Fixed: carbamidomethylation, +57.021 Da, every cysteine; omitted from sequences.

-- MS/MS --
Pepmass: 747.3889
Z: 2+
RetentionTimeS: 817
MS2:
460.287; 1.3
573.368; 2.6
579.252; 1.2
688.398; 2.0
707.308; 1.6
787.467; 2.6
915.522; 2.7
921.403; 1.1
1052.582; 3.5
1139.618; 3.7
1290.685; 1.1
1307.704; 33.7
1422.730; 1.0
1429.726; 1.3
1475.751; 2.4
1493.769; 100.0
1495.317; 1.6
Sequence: ADPASHQVDIALTR - secure, 99%
PTMs: none
Elemental formula: C63H104N20O22
Taxon: Akkermansia muciniphila
Measured neutral mass: 1492.763 Da
Residues the ladder does not order: P3-A4, A11-R14
What each peak is: 1493.769 is precursor, 1307.704 is y12, 1139.618 is y10, 1052.582 is y9, 915.522 is y8, 787.467 is y7, 573.368 is y5, 688.398 is y6, 707.308 is b7, 460.287 is y4, 579.252 is b6, 1290.685 is y12-NH3, 921.403 is b9, 1422.730 is y13

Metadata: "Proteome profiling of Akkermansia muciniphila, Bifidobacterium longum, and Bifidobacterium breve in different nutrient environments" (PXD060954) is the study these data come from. The origin of the sample is Akkermansia muciniphila ATCC BAA-835. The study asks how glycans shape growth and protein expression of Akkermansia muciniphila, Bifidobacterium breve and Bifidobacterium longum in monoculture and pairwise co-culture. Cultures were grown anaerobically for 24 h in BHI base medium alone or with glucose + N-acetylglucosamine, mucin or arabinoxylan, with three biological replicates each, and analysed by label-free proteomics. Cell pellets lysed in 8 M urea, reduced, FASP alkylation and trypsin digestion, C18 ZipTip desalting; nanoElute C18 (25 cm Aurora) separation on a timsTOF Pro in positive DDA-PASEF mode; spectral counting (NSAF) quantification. Recorded for this sample: strain: ATCC BAA-835; treatment: monoculture; medium: BHI base medium; material: cell pellet; time: 24 h. The protease used was trypsin. Recorded on timsTOF Pro.